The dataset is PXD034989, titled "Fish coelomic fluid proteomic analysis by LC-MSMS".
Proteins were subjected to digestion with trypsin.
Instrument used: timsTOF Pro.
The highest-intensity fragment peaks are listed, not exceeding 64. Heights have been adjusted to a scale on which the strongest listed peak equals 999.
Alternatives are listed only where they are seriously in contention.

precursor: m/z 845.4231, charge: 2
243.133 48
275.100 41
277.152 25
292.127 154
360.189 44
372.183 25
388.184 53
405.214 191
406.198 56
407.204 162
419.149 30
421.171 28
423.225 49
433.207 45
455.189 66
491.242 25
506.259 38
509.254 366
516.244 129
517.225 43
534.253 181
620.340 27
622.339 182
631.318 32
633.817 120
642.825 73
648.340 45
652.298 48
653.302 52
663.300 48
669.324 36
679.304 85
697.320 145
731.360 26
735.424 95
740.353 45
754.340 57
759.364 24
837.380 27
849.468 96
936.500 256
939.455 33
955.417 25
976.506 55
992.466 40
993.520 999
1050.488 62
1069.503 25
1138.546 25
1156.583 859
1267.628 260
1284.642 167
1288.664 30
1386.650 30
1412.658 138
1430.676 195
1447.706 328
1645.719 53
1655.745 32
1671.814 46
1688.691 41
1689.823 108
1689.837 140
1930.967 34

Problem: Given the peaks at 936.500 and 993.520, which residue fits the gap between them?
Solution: Subtraction gives 57.020, which matches the residue mass of glycine (G) (57.021).

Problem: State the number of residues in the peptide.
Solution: Length: 15 residues.

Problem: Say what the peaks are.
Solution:
509.254: y5
622.339: y6
735.424: y7
849.468: y8
936.500: y9
993.520: y10
1156.583: y11
1284.642: y12
642.825: y12++
1447.706: y13
243.133: b2
406.198: b3
534.253: b4
697.320: b5
754.340: b6
955.417: b8
491.242: y5-H2O
633.817: y12-H2O++
1430.676: y13-NH3
388.184: b3-H2O
516.244: b4-H2O
517.225: b4-NH3
679.304: b5-H2O
1050.488: b9-H2O
506.259: a4
669.324: a5
1689.837: parent
277.152: internal-LY
292.127: internal-YQ
405.214: internal-LYQ
455.189: internal-YQY

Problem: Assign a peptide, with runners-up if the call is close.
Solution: ELYQYGSNLITSSSK (almost certain)

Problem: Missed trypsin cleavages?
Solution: No missed sites.

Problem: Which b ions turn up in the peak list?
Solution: b2, b3, b4, b5, b6 and b8.

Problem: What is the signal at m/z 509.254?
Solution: It is y5 at m/z 509.254: the last 5 residues (TSSSK), charge 1+.